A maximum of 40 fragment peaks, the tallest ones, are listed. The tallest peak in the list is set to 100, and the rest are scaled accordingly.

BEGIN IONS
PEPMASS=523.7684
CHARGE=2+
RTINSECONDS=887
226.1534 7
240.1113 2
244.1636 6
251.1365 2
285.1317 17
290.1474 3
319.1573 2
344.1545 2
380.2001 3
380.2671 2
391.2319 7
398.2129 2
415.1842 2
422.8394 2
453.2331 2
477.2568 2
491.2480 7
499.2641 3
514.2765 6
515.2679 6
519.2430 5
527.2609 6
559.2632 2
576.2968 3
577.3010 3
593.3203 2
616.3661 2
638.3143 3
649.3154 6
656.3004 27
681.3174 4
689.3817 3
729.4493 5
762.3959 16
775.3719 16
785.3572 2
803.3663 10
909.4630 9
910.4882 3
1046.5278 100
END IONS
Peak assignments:
244.1636: y2 +PK
391.2319: y3 +F
649.3154: y5 +EE
762.3959: y6 +L
909.4630: y7 +F
285.1317: b2 +HF
398.2129: b3 +L
527.2609: b4 +E
656.3004: b5 +E
803.3663: b6 +F
226.1534: y2-H2O
380.2001: b3-H2O
785.3572: b6-H2O
499.2641: a4
775.3719: a6
1046.5278: prec
519.2430: FLEE internal
Sequence: HFLEEFPK, 0.99
Modifications: none
Chemical formula: C51H71N11O13
Calculated monoisotopic mass: 1045.5233 Da
Precursor error: -1.0 ppm
Explained intensity: 78%
Backbone bonds with an ion: 6 of 7
From protein: Restriction of telomere capping protein 5 (RTC5, Q12108)
Protein's organism: Saccharomyces cerevisiae
Neutral mass: 1045.522 Da

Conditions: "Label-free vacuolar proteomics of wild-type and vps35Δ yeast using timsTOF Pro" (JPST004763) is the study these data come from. Source species: Saccharomyces cerevisiae. The sample: strain: BY4741; material: isolated vacuoles; genotype: wild type; time: stationary phase. The digest was prepared with trypsin. The mass spectrometer used for acquisition was timsTOF Pro.